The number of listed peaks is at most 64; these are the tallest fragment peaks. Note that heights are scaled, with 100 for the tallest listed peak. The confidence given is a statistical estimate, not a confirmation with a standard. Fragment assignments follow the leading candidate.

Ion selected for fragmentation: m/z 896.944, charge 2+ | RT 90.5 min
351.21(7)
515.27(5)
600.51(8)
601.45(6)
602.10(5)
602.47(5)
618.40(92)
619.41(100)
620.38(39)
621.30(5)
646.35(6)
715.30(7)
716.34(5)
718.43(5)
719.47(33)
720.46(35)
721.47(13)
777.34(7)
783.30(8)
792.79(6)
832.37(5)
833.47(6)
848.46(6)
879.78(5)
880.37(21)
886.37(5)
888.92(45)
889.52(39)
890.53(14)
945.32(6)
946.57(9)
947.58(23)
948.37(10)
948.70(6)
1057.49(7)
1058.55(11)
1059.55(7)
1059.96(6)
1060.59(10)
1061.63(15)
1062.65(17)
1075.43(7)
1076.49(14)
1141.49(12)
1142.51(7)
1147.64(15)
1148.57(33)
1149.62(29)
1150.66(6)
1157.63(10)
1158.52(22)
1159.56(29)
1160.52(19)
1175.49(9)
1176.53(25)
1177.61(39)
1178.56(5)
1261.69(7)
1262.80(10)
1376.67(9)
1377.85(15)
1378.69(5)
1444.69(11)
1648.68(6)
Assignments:
* 351.21 = y3
* 515.27 = b6-18
* 600.51 = y6-18
* 618.40 = y6
* 646.35 = b7
* 715.30 = b8-18
* 719.47 = y7
* 832.37 = y8
* 886.37 = b10-18
* 888.92 = precursor-17^2+
* 889.52 = y9
* 890.53 = y9 M+1
* 946.57 = y10
* 1057.49 = b12-17
* 1060.59 = y11
* 1147.64 = y12
* 1157.63 = b13-18
* 1158.52 = b13-17
* 1175.49 = b13
Possible identities:
1. MGSAADLSNGGLTPGLGFK [90%]
Mods: none | Calculated monoisotopic mass: 1791.8825 Da | Explained intensity: 34% | Cleavages seen: 8 of 18 | Protein's organism: Prymnesium parvum | Measured neutral mass: 1791.873 Da | Order taken from the database: M1-L7, P14-L16, G17-K19

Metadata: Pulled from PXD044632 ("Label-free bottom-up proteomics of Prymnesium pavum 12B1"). Sample source (organism): Prymnesium parvum. Sample conditions: strain: 12B1; material: lyophilized cell pellet; extract: tryptic peptides (urea/SDS lysate). Protein cleavage by trypsin. Instrument = Orbitrap Fusion; fragmentation = CID. Fragment tolerance: 0.5 m/z.